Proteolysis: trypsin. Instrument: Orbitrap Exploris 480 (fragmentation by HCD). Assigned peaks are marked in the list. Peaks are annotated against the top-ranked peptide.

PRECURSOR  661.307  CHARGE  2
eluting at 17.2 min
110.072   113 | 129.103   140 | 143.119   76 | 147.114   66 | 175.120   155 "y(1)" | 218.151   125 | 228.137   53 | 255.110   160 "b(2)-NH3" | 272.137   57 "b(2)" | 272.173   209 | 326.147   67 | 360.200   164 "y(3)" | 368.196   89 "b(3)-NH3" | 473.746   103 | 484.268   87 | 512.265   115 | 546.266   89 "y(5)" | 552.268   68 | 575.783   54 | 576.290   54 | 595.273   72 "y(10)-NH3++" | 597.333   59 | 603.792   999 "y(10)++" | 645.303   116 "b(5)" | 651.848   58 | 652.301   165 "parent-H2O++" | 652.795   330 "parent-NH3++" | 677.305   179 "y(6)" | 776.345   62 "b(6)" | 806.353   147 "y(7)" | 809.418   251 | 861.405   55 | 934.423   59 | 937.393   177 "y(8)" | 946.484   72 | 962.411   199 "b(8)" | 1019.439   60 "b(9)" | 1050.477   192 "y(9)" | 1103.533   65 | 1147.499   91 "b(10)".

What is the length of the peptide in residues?
Number of residues: 11.

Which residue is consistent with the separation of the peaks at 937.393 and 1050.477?
The spacing comes out at 113.084. That corresponds to leucine or isoleucine (L/I), residue mass 113.084.

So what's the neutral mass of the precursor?
Multiplying (m/z − 1.00728) by 2 gives a neutral mass of 1320.599 Da.

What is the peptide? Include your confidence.
DRLMEMGEGQR
Est. probability: 99%
Runners-up: none in contention
Likely co-fragmented peptide: GIGFHPDHLEAK, charge 2, m/z 660.84; its peaks: y(1) 147.11, y(2) 218.15, b(3) 228.14, b(5) 512.27, y(7) 809.42, b(8) 861.41, y(8) 946.48, b(10) 1103.53